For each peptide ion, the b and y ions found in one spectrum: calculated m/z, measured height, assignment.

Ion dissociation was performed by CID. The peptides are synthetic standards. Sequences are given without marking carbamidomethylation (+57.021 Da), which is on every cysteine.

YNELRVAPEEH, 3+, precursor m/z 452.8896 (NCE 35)
> mz:156.077 ab:0.040 y1
> mz:256.111 ab:0.180 y4++
> mz:278.114 ab:0.190 b2
> mz:285.119 ab:0.070 y2
> mz:291.630 ab:0.020 y5++
> mz:338.674 ab:0.750 b5++
> mz:388.208 ab:0.110 b6++
> mz:407.156 ab:0.070 b3
> mz:414.162 ab:0.050 y3
> mz:419.214 ab:0.130 y7++
> mz:423.727 ab:0.670 b7++
> mz:472.253 ab:0.010 b8++
> mz:475.756 ab:0.270 y8++
> mz:511.215 ab:1.000 y4
> mz:520.240 ab:0.020 b4
> mz:536.775 ab:0.040 b9++
> mz:540.278 ab:0.750 y9++
> mz:582.252 ab:0.060 y5
> mz:597.299 ab:0.410 y10++
> mz:601.296 ab:0.090 b10++
> mz:676.341 ab:0.310 b5
> mz:681.320 ab:0.040 y6
> mz:775.410 ab:0.030 b6
> mz:846.447 ab:0.050 b7

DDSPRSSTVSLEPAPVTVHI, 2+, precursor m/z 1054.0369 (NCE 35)
> mz:368.229 ab:0.020 y3
> mz:469.277 ab:0.070 y4
> mz:571.247 ab:0.020 b5
> mz:658.279 ab:0.020 b6
> mz:665.398 ab:0.200 y6
> mz:681.885 ab:0.020 y13++
> mz:721.842 ab:0.020 b14++
> mz:736.435 ab:0.010 y7
> mz:745.311 ab:0.020 b7
> mz:819.902 ab:0.030 b16++
> mz:833.488 ab:0.430 y8
> mz:846.359 ab:0.030 b8
> mz:846.968 ab:0.030 y16++
> mz:870.426 ab:0.030 b17++
> mz:895.494 ab:0.090 y17++
> mz:919.960 ab:0.040 b18++
> mz:939.010 ab:1.000 y18++
> mz:945.427 ab:0.190 b9
> mz:962.531 ab:0.080 y9
> mz:988.490 ab:0.520 b19++
> mz:996.523 ab:0.430 y19++
> mz:1032.459 ab:0.110 b10
> mz:1075.615 ab:0.020 y10
> mz:1145.543 ab:0.160 b11
> mz:1162.647 ab:0.130 y11
> mz:1261.715 ab:0.030 y12
> mz:1274.586 ab:0.680 b12
> mz:1362.763 ab:0.020 y13
> mz:1442.676 ab:0.340 b14
> mz:1536.827 ab:0.020 y15
> mz:1638.797 ab:0.140 b16
> mz:1739.845 ab:0.050 b17
> mz:1838.913 ab:0.310 b18

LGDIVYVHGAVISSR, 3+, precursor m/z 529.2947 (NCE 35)
> mz:171.113 ab:0.040 b2
> mz:286.140 ab:0.200 b3
> mz:349.183 ab:0.060 y3
> mz:399.224 ab:0.100 b4
> mz:413.730 ab:0.110 y8++
> mz:449.245 ab:0.020 b8++
> mz:462.267 ab:0.110 y4
> mz:463.264 ab:0.170 y9++
> mz:498.292 ab:0.100 b5
> mz:513.274 ab:0.020 b10++
> mz:544.796 ab:0.630 y10++
> mz:561.336 ab:0.050 y5
> mz:562.809 ab:0.090 b11++
> mz:594.330 ab:1.000 y11++
> mz:619.351 ab:0.020 b12++
> mz:632.373 ab:0.010 y6
> mz:650.872 ab:0.210 y12++
> mz:661.356 ab:0.020 b6
> mz:662.867 ab:0.010 b13++
> mz:689.394 ab:0.080 y7
> mz:708.386 ab:0.600 y13++
> mz:736.896 ab:0.480 y14++
> mz:826.453 ab:0.030 y8
> mz:1025.542 ab:0.020 b10
> mz:1124.610 ab:0.010 b11

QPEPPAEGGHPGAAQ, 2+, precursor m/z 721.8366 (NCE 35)
> mz:355.161 ab:0.025 b3
> mz:443.225 ab:0.162 y5
> mz:496.233 ab:0.025 y11++
> mz:544.760 ab:1.000 y12++
> mz:580.284 ab:0.025 y6
> mz:609.281 ab:0.038 y13++
> mz:613.283 ab:0.025 b13++
> mz:637.305 ab:0.038 y7
> mz:648.802 ab:0.062 b14++
> mz:657.807 ab:0.062 y14++
> mz:694.327 ab:0.413 y8
> mz:806.368 ab:0.012 b8
> mz:823.369 ab:0.200 y9
> mz:894.406 ab:0.025 y10
> mz:991.459 ab:0.062 y11
> mz:1000.448 ab:0.025 b10
> mz:1088.512 ab:0.088 y12
> mz:1217.555 ab:0.012 y13